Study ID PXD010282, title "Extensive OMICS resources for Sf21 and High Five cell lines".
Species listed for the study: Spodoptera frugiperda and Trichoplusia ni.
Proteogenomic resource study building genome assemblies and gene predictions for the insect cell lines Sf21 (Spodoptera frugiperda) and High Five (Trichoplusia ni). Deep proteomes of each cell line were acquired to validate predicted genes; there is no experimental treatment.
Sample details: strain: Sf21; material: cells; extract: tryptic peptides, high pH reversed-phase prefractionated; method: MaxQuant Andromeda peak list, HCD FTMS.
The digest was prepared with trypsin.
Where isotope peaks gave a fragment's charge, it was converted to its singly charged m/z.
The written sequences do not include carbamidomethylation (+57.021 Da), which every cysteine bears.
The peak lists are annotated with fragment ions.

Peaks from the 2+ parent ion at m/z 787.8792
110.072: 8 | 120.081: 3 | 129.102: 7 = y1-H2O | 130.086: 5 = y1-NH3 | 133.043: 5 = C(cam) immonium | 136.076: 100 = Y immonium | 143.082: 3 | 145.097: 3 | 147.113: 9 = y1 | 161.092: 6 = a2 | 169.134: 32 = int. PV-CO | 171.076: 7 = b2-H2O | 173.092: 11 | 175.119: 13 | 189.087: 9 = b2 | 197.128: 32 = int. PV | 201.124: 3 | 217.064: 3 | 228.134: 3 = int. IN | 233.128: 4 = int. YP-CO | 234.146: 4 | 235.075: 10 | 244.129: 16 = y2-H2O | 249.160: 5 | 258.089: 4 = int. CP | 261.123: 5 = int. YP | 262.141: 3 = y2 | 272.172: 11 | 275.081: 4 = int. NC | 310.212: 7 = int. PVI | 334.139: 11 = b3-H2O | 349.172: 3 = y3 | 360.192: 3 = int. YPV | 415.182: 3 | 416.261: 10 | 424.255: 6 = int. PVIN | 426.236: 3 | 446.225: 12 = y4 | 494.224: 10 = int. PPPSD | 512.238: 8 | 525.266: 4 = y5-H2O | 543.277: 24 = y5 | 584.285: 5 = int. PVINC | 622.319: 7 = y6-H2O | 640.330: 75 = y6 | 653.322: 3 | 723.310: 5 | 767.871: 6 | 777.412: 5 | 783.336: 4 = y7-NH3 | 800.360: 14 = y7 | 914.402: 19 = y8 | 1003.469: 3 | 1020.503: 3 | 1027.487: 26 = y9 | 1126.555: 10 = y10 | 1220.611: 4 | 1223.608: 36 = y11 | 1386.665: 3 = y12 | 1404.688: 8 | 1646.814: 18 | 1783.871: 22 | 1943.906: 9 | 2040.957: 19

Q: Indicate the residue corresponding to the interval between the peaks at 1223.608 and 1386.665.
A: Gap: 163.057 | Match: tyrosine (Y) | Residue mass: 163.063

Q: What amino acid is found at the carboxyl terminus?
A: K = lysine.

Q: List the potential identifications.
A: TSYPVINCPPPSDK - 0.99

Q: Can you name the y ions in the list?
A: y1, y2, y3, y4, y5, y6, y7, y8, y9, y10, y11 and y12.

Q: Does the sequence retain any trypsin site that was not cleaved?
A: Missed cleavages: none.

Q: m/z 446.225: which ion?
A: m/z 446.225, ion y4, the last 4 residues (PSDK), charge 1+.